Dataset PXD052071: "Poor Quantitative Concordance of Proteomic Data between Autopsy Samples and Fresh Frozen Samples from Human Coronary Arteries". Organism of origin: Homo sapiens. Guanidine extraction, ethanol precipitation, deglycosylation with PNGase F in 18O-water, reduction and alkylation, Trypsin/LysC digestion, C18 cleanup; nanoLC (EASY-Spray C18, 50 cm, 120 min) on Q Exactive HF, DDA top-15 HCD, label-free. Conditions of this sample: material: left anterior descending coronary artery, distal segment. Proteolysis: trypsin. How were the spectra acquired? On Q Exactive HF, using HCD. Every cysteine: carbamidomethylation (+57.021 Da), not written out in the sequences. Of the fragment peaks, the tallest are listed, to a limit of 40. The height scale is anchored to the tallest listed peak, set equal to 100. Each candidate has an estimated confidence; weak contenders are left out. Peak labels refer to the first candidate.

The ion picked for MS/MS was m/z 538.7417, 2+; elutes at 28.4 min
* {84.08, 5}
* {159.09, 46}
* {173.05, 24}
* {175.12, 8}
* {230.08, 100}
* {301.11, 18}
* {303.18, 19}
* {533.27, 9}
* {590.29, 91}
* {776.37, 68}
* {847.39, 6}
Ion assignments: 175.12 (y1); 303.18 (y2); 533.27 (y4); 590.29 (y5); 776.37 (y6); 847.39 (y7); 173.05 (b2); 230.08 (b3); 301.11 (b4); 159.09 (imm. W)
Interpretation: DGGAWGTEQR (0.99)
Formula: C44H65N15O17 | Error: +0.5 ppm | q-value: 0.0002 | Protein match: Galectin-1 (LGALS1, P09382) | Position in protein: 65-74 | Taxon: Homo sapiens | Neutral mass: 1075.469 Da | Order not fixed by the main ion series: D1-G2, T7-E8